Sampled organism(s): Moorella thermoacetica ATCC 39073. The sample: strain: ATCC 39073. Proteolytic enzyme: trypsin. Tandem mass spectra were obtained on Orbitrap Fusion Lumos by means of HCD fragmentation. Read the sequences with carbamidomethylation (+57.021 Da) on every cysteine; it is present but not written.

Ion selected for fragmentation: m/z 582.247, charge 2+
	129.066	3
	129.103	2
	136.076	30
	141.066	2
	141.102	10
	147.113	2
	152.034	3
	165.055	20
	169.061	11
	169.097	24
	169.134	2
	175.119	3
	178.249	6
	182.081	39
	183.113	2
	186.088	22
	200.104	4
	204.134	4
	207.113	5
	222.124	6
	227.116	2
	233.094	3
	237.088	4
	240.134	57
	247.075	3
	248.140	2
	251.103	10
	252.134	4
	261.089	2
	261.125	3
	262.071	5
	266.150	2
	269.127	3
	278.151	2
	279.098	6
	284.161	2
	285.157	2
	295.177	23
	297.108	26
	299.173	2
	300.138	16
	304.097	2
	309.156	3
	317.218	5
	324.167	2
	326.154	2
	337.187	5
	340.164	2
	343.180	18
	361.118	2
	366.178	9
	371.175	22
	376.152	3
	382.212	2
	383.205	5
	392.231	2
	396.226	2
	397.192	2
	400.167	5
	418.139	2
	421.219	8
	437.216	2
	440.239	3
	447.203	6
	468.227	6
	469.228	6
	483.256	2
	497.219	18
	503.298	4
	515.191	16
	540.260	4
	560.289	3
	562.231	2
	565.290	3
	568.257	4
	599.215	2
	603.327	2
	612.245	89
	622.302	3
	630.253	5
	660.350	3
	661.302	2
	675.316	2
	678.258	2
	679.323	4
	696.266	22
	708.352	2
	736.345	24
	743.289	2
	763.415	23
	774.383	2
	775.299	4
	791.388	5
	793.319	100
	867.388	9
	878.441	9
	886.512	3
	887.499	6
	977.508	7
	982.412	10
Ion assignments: 182.081: y1 | 297.108: y2 | 599.215: y6 | 696.266: y7 | 793.319: y8 | 169.097: b2 | 240.134: b3 | 371.175: b4 | 468.227: b5 | 622.302: b7 | 679.323: b8 | 736.345: b9 | 867.388: b10 | 982.412: b11 | 279.098: y2-H2O | 678.258: y7-H2O | 222.124: b3-H2O | 141.102: a2 | 343.180: a4 | 708.352: a9 | 247.075: int MD | 252.134: int PPG | 269.127: int PGGG | 300.138: int PAM | 304.097: int GMD | 309.156: int PPGG | 326.154: int MPP | 361.118: int GGMD | 366.178: int PPGGG | 397.192: int PAMP | 400.167: int PGGGM | 497.219: int PPGGGM | 515.191: int PGGGMD | 136.076: imm. Y
Assignment: APAMPPGGGMDY [secure, 99%]
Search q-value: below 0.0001
Observed mass: 1162.479 Da
Residues whose order the peaks leave open: A1-P2
Another precursor seems to contribute: GQVDPYWLGK [z=2] - 147.113: y1 | 186.088: b2 | 204.134: y2 | 285.157: b3 | 317.218: y3 | 503.298: y4 | 763.415: y6 | 878.441: y7 | 977.508: y8